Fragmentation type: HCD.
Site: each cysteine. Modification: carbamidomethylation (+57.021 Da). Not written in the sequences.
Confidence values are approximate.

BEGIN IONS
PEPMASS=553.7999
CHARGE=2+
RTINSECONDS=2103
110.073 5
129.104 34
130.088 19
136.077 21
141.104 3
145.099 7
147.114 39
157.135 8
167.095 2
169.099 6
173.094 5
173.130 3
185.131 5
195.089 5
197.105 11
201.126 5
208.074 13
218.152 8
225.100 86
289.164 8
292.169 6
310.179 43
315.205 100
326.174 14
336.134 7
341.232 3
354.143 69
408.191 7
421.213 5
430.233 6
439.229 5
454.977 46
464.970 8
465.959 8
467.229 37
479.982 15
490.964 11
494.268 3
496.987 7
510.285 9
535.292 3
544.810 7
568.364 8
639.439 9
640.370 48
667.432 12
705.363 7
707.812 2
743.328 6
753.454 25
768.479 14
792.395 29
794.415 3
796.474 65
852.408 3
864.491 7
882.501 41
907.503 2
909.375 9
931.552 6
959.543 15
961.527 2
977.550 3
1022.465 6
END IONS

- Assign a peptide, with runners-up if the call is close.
  SHELPLDPAK (prob. 99%)

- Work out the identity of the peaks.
  y(3) 315.205, b(2) 225.100, b(3) 354.143, y(6) 640.370, y(8) 882.501, y(1) 147.114, b(4) 467.229, y(1)-H2O 129.104, b(7) 792.395, y(7) 753.454, y(1)-NH3 130.088, internal PLD 326.174, a(2) 197.105, y(9)++ 510.285, y(2) 218.152, b(3)-H2O 336.134, y(8)-H2O 864.491, internal PA 169.099, y(4) 430.233, Imm-H 110.073, y(2)-NH3 201.126, internal PA-CO 141.104, internal PLDPA 494.268

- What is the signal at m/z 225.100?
  What appears at m/z 225.100 is b(2), namely the first 2 residues (SH), charge 1+.

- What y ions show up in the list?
  y1, y2, y3, y4, y6, y7, y8 and y9.

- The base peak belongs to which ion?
  m/z 315.205 is y(3): the last 3 residues (PAK), charge 1+.